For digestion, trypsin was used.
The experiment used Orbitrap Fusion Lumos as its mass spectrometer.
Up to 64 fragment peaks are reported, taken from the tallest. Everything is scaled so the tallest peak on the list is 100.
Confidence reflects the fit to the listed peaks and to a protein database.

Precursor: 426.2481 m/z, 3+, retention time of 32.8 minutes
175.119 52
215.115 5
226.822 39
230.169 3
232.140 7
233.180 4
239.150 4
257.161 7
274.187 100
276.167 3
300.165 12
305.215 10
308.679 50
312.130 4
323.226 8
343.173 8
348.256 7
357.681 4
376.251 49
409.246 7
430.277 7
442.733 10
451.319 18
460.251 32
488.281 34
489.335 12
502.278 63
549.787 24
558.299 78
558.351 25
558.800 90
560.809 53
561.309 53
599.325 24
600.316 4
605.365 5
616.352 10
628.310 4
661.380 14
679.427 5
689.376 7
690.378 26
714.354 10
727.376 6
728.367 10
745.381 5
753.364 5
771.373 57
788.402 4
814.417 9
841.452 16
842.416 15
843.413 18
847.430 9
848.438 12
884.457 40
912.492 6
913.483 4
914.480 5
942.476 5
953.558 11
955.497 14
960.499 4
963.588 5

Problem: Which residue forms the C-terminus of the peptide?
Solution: Arginine (R)

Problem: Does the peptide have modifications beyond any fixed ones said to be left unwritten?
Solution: Yes, specifically a TMTpro tag on the N-terminus.

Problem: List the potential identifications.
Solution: (+304.21)-ALGDRGEVR (confidence 0.99)

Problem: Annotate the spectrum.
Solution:
274.187: y2
502.278: b7^2+
771.373: y7-NH3
175.119: y1
308.679: y5^2+
376.251: b1
884.457: y8-NH3
460.251: y4
599.325: y5-NH3
661.380: b4
489.335: b2
300.165: y5-NH3^2+
616.352: y5
442.733: y8-NH3^2+
714.354: y6-NH3
305.215: intact tag
343.173: internal RGE
257.161: y2-NH3
348.256: a1
409.246: b5^2+
357.681: y6-NH3^2+
788.402: y7

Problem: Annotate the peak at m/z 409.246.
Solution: That peak, m/z 409.246, is b5^2+: the first 5 residues (ALGDR), charge 2+.

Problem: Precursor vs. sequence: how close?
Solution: Calculated m/z 426.2479 implies an error of +0.4 ppm.

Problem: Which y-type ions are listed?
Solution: y1, y2, y4, y5 and y7.

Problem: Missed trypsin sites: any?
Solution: 1 left uncut: after R5.